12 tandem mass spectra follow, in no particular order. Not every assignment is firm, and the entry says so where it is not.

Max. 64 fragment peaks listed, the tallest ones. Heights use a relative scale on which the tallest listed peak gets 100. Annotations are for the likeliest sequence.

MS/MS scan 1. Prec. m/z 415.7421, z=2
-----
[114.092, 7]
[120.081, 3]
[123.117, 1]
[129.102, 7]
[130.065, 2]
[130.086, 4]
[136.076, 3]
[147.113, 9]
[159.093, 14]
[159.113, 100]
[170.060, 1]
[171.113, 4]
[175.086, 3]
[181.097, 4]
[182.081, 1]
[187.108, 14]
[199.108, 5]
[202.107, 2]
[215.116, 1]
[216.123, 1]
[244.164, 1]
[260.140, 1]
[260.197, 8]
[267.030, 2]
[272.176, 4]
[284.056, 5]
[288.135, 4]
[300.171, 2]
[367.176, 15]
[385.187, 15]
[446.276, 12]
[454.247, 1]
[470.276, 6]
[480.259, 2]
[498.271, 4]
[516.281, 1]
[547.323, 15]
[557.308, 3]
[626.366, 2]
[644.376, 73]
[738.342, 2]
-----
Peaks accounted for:
y1	147.113
y2	260.197
y3	446.276
y4	547.323
y5	644.376
b2	187.108
y1-H2O	129.102
y1-NH3	130.086
y5-H2O	626.366
a2	159.113
PT-CO internal	171.113
PT-H2O internal	181.097
PT internal	199.108
TW-CO internal	260.140
WL-CO internal	272.176
TW internal	288.135
WL internal	300.171
PTW-H2O internal	367.176
PTW internal	385.187
PTWL internal	498.271
Imm-W	159.093
Likeliest peptide: SVPTWLK - 0.85; alternatively another sequence or form - 0.15
Cleavages seen: 5 of 6

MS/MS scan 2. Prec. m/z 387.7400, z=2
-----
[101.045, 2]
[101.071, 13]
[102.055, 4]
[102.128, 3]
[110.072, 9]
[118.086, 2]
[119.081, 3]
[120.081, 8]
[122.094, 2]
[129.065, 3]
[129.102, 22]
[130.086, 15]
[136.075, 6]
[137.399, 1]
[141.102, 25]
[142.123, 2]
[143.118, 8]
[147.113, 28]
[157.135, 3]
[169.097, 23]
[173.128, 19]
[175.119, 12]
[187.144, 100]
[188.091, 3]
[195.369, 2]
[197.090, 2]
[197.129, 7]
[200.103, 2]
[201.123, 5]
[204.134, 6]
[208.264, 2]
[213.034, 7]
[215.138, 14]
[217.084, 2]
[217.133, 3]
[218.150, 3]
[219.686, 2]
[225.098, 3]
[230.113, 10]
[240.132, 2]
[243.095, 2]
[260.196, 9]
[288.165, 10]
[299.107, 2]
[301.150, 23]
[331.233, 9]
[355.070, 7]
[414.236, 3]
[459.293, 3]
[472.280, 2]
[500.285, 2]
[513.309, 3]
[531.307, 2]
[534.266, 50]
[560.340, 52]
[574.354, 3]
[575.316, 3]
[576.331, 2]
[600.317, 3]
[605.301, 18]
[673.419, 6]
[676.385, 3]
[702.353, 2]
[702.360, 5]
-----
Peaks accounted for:
y1	147.113
y2	260.196
y3	331.233
y4	459.293
y5	560.340
y6	673.419
b2	215.138
y1-H2O	129.102
y1-NH3	130.086
b2-H2O	197.129
a2	187.144
QA internal	200.103
TQ internal	230.113
TQA internal	301.150
LTQA internal	414.236
Imm-Q	101.071
Likeliest peptide: TLTQALK - 0.95
Cleavages seen: 6 of 6

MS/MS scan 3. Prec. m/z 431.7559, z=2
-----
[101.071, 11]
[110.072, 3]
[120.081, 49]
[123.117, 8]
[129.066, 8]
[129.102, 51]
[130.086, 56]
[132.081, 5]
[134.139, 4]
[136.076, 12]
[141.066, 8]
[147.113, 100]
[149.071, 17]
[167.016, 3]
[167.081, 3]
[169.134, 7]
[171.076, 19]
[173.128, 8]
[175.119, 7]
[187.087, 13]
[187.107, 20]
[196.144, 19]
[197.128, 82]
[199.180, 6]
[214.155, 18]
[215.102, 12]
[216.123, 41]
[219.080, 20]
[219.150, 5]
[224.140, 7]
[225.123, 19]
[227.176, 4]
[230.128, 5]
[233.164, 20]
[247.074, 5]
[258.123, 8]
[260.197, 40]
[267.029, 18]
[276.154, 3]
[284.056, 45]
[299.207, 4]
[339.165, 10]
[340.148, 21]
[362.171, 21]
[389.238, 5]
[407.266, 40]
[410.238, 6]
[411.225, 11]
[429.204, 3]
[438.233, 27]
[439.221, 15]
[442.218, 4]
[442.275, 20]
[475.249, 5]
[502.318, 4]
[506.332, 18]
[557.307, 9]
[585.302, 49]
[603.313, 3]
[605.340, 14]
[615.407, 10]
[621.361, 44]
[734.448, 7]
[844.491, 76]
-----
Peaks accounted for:
y1	147.113
y2	260.197
y3	407.266
y4	506.332
y5	621.361
y6	734.448
b5	603.313
y1-H2O	129.102
y1-NH3	130.086
b2-H2O	224.140
b2-NH3	225.123
b3-H2O	339.165
b3-NH3	340.148
b4-H2O	438.233
b4-NH3	439.221
b5-H2O	585.302
a1	101.071
a2	214.155
DV-CO internal	187.107
DV internal	215.102
DVF internal	362.171
Imm-F	120.081
Likeliest peptide: QLDVFIK - 0.98
Cleavages seen: 6 of 6

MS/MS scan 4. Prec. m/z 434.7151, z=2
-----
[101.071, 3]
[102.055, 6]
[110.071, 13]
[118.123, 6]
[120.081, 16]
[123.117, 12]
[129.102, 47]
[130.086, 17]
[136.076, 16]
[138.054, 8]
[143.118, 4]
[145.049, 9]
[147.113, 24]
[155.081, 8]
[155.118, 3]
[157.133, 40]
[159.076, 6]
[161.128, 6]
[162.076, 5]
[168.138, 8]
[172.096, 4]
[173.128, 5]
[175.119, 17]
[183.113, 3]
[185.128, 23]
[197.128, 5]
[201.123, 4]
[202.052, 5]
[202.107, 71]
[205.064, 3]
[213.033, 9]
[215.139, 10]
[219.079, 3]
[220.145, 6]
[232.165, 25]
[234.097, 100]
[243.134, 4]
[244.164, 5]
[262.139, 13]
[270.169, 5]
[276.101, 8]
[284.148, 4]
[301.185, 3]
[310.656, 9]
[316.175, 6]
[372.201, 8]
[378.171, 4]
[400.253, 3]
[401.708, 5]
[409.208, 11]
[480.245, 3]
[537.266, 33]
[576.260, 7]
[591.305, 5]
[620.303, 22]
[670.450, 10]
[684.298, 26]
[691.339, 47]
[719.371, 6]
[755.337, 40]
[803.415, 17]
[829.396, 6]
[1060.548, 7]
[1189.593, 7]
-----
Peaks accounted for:
y1	147.113
y2	262.139
y3	409.208
y4	480.245
y5	537.266
y6	684.298
y7	755.337
y7++	378.171
b2	185.128
y1-H2O	129.102
y1-NH3	130.086
y6-CH4SO	620.303
y7-CH4SO	691.339
a2	157.133
AM[+15.9949]G internal	276.101
Imm-F	120.081
Likeliest peptide: IAM[+15.9949]GAFDK - 0.99
Cleavages seen: 7 of 7

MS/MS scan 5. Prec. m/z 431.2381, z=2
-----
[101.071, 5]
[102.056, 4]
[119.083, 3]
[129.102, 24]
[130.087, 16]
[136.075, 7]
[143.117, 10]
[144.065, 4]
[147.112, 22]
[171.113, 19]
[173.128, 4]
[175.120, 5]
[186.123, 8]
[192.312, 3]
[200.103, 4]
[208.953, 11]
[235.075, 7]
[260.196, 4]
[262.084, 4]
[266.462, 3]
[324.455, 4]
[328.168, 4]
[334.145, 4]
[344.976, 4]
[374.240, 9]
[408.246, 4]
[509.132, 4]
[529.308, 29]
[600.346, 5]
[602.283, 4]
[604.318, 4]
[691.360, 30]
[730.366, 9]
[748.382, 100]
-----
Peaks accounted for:
y1	147.112
y2	260.196
y3	374.240
y6	691.360
y7	748.382
b2	171.113
b6	602.283
y1-H2O	129.102
y1-NH3	130.087
y7-H2O	730.366
a2	143.117
Imm-E	102.056
Likeliest peptide: IGSTENLK - 0.85; alternatively another sequence or form - 0.15
Cleavages seen: 5 of 7

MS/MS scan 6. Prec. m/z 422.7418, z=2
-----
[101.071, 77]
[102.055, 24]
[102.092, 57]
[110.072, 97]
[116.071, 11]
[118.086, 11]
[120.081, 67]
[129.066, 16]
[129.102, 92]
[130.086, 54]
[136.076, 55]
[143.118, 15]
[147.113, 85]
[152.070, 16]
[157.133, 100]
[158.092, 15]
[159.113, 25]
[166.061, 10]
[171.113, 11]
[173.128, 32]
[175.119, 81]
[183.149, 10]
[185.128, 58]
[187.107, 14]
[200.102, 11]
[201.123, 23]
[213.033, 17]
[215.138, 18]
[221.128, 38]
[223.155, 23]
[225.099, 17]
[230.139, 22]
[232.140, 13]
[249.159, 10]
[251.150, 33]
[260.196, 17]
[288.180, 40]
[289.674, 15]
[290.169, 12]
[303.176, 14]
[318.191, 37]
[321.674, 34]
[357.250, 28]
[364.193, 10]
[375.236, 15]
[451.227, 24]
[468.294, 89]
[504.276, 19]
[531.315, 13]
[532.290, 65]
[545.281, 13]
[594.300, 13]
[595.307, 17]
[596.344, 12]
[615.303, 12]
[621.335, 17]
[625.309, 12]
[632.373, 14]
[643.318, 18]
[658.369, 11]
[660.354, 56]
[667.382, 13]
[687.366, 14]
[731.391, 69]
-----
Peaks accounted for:
y1	147.113
y2	260.196
y3	357.250
y5	531.315
y6	660.354
y7	731.391
b2	185.128
y1-H2O	129.102
y1-NH3	130.086
y6-H2O++	321.674
a2	157.133
Imm-E	102.055
Likeliest peptide: LAESSPIK - 0.90
Cleavages seen: 6 of 7

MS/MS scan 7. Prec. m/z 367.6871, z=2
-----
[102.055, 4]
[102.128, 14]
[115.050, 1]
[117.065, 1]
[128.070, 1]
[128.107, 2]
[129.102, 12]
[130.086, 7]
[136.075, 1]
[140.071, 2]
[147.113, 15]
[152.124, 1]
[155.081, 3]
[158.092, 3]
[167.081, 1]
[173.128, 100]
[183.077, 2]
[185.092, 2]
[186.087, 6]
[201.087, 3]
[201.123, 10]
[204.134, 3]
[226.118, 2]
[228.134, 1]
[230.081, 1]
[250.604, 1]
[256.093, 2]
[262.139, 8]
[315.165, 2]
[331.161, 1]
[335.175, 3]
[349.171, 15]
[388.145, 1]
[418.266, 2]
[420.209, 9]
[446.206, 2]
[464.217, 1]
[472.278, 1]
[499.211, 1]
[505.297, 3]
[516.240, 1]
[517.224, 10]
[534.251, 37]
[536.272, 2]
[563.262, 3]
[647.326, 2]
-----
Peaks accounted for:
y1	147.113
y2	262.139
y3	349.171
y4	420.209
y5	534.251
b2	201.123
b3	315.165
y1-H2O	129.102
y1-NH3	130.086
y3-H2O	331.161
y5-H2O	516.240
y5-NH3	517.224
a2	173.128
NA-CO internal	158.092
NA internal	186.087
LN internal	228.134
NASD internal	388.145
Likeliest peptide: SLNASDK - 0.95
Cleavages seen: 5 of 6

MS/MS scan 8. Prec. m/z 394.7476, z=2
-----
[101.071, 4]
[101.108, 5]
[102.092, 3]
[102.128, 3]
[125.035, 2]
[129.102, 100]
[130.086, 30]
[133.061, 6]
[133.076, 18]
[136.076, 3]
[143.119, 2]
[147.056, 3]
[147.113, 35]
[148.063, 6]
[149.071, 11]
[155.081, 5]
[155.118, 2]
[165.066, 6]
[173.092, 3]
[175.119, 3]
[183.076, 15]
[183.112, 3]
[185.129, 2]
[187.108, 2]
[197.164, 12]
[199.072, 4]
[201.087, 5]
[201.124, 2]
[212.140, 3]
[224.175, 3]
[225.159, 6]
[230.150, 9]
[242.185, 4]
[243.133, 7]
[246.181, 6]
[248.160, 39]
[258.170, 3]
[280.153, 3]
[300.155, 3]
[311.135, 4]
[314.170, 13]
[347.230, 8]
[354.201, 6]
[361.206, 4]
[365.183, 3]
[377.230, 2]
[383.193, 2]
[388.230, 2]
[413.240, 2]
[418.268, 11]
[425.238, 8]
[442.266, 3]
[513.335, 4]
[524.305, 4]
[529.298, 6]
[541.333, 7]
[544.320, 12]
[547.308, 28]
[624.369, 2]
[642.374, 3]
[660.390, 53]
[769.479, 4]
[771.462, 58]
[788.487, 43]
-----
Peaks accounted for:
y1	147.113
y2	248.160
y3	347.230
y4	418.268
y5	547.308
y6	660.390
b2	242.185
b4	442.266
b5	541.333
b6	642.374
y1-H2O	129.102
y1-NH3	130.086
y2-H2O	230.150
y4-NH3++	201.124
y5-H2O	529.298
b2-H2O	224.175
b2-NH3	225.159
b3-NH3	354.201
b4-NH3	425.238
b5-NH3	524.305
b6-H2O	624.369
a1	101.108
a5	513.335
precursor	788.487
EA-CO internal	173.092
EA-H2O internal	183.076
EA internal	201.087
LE internal	243.133
EAV internal	300.155
LEA internal	314.170
LEAV internal	413.240
Likeliest peptide: KLEAVTK - 0.98
Cleavages seen: 6 of 6

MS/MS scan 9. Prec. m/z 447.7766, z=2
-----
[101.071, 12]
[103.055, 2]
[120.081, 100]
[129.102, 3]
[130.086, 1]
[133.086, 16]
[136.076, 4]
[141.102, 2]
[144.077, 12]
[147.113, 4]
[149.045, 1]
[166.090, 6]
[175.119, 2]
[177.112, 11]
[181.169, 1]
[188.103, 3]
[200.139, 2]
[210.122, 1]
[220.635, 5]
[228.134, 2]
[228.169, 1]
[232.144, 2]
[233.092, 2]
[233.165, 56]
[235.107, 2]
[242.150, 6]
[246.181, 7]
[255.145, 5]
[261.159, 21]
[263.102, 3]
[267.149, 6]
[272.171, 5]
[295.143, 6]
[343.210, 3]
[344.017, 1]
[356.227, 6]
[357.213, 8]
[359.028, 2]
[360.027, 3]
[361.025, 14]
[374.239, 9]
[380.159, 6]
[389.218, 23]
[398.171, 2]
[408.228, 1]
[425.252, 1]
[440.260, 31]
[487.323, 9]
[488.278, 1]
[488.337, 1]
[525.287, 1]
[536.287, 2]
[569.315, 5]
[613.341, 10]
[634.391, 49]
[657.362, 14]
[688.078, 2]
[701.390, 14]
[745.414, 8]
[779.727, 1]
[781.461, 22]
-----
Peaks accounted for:
y1	147.113
y2	246.181
y3	374.239
y4	487.323
y5	634.391
y6	781.461
b2	261.159
b3	408.228
y1-H2O	129.102
y1-NH3	130.086
y2-H2O	228.169
y3-H2O	356.227
y3-NH3	357.213
a2	233.165
QV-CO internal	200.139
QV internal	228.134
LQ internal	242.150
FF-CO internal	267.149
FF internal	295.143
FLQ internal	389.218
FFLQ internal	536.287
Imm-Q	101.071
Imm-F	120.081
Likeliest peptide: LFFLQVK - 0.95
Cleavages seen: 6 of 6

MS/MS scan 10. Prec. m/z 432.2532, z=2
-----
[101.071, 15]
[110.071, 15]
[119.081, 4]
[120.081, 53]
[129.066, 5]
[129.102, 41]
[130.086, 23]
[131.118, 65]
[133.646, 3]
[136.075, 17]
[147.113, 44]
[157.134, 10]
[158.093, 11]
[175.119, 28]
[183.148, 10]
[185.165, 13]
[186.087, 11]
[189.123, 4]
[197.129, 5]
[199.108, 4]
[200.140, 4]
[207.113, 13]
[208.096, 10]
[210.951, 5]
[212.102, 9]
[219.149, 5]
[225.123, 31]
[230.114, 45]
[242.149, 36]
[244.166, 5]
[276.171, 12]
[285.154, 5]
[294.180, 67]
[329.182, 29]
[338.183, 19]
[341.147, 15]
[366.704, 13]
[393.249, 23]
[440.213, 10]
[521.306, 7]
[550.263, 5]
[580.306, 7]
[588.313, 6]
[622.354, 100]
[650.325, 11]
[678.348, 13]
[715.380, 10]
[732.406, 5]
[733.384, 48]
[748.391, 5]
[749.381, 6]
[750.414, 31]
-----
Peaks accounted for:
y1	147.113
y2	294.180
y3	393.249
y4	521.306
y5	622.354
y6	750.414
b2	242.149
y1-H2O	129.102
y1-NH3	130.086
y2-H2O	276.171
y6-H2O	732.406
y6-NH3	733.384
y6-H2O++	366.704
b2-NH3	225.123
QT-H2O internal	212.102
QT internal	230.114
TQV internal	329.182
Imm-Q	101.071
Imm-F	120.081
Likeliest peptide: LQTQVFK - 0.95
Cleavages seen: 6 of 6

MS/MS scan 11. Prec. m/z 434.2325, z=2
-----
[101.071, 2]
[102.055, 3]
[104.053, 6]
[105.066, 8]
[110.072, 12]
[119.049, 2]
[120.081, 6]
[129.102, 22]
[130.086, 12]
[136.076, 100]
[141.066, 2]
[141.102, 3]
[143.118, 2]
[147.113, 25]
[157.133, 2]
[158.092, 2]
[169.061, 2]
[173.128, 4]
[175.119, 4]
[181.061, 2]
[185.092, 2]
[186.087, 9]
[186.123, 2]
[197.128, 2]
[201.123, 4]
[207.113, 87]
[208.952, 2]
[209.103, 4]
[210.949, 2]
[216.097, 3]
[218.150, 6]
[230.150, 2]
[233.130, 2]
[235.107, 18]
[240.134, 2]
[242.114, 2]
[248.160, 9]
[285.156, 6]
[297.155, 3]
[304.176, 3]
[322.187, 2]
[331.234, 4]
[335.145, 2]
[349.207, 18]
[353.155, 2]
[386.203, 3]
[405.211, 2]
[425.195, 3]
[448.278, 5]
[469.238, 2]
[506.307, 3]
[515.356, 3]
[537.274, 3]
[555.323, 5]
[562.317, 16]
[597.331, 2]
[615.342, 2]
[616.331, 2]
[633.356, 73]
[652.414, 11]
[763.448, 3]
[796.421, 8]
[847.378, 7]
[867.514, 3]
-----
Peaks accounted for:
y1	147.113
y2	248.160
y3	349.207
y4	448.278
y5	562.317
y6	633.356
y7	796.421
b2	235.107
y1-H2O	129.102
y1-NH3	130.086
y2-H2O	230.150
y6-H2O	615.342
y6-NH3	616.331
a2	207.113
AN-CO internal	158.092
VT-CO internal	173.128
AN internal	186.087
VT internal	201.123
ANV internal	285.156
ANVT internal	386.203
Imm-Y	136.076
Likeliest peptide: AYANVTTK - 0.99
Cleavages seen: 7 of 7

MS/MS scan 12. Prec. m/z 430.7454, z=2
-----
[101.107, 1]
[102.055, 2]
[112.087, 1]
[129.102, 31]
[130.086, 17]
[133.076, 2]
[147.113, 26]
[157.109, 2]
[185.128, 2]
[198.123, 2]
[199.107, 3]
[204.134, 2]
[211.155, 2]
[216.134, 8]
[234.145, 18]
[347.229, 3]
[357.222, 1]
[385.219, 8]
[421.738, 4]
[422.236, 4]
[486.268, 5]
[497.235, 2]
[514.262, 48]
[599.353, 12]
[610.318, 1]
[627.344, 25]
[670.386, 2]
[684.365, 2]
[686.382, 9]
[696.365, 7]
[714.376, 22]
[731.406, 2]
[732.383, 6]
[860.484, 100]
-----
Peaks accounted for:
y1	147.113
y2	234.145
y3	347.229
b3	385.219
b4	514.262
b5	627.344
b6	714.376
y1-H2O	129.102
y1-NH3	130.086
y2-H2O	216.134
b4-NH3	497.235
b5-NH3	610.318
b6-H2O	696.365
a3	357.222
a4	486.268
a5	599.353
a6	686.382
precursor-H2O++	421.738
precursor-NH3++	422.236
precursor	860.484
Imm-K	101.107
Imm-E	102.055
Imm-R-NH3	112.087
Likeliest peptide: RVEELSK - 0.60; alternatively another sequence or form - 0.40

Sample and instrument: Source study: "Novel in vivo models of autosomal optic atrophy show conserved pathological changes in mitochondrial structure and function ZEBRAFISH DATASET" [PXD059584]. Source species: Danio rerio. Sample conditions: material: larval heads. Digestion: trypsin. Spectrometer: Q Exactive. These are deconvoluted peaks, so an ion of higher charge, the precursor included, can appear at its 1+ m/z.